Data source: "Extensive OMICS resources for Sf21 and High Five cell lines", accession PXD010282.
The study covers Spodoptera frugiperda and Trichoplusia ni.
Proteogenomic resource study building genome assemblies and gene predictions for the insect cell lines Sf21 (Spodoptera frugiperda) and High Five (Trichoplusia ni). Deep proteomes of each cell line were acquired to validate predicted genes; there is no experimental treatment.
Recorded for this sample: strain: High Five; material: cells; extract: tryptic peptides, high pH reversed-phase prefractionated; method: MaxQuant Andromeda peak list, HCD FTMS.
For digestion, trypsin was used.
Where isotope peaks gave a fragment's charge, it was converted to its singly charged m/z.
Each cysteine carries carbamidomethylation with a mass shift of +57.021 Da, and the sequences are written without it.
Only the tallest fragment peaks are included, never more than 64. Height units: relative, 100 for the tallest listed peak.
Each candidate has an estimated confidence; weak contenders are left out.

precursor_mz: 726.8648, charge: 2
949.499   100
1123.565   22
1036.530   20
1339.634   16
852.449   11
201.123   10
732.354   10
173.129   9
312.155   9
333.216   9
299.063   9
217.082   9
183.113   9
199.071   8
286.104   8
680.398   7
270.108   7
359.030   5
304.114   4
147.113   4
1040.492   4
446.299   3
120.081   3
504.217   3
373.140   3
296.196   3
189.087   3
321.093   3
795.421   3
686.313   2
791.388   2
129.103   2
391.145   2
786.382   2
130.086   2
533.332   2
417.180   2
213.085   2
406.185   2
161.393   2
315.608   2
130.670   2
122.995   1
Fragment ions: y1 +K = 147.11; y3 +SV = 333.22; y4 +L = 446.30; y5 +S = 533.33; y6 +F = 680.40; y7 +D = 795.42; y8 +G = 852.45; y9 +P = 949.50; y10 +S = 1036.53; y11 +S = 1123.57; y13 +SE = 1339.63; b2 +IS = 201.12; y1-H2O = 129.10; y1-NH3 = 130.09; b2-H2O = 183.11; b3-H2O = 312.16; a2 = 173.13; SE-CO internal = 189.09; SE-H2O internal = 199.07; SE internal = 217.08; PGD internal = 270.11; SES-H2O internal = 286.10; SES internal = 304.11; SESS internal = 391.15; PGDF internal = 417.18; F immonium = 120.08
First choice: ISESSPGDFSLSVK
Probability correct: 0.99
Elemental formula: C63H101N15O24
Mass error: +0.5 ppm
Backbone bonds with an ion: 12 of 13
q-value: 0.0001